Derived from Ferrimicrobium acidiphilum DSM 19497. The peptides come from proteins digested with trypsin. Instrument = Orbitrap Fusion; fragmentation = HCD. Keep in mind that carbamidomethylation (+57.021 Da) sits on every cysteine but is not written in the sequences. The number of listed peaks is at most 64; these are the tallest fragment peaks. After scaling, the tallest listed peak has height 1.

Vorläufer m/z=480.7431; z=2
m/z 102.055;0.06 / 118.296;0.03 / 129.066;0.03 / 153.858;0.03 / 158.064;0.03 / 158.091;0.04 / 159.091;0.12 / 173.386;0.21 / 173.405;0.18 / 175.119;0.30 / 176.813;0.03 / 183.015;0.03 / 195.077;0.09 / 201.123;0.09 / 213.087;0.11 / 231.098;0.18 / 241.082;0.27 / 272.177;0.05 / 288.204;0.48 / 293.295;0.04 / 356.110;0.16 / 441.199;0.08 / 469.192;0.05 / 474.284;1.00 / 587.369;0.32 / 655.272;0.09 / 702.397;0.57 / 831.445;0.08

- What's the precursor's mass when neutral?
  M = (m/z − 1.00728) × 2 = 959.472 Da.

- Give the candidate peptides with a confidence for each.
  #1 EEDLWIR - 0.99

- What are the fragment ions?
  102.055 a1 | 158.091 y1-NH3 | 159.091 imm(W) | 175.119 y1 | 231.098 a2 | 241.082 b2-H2O | 288.204 y2 | 356.110 b3-H2O | 469.192 b4-H2O | 474.284 y3 | 587.369 y4 | 655.272 b5-H2O | 702.397 y5 | 831.445 y6

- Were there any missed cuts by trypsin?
  No missed sites.

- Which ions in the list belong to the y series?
  y1, y2, y3, y4, y5 and y6.

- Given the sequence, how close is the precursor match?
  That is an error of +0.4 ppm, since the calculated m/z is 480.7429.

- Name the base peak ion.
  The ion at m/z 474.284 is y3, corresponding to the last 3 residues (WIR), charge 1+.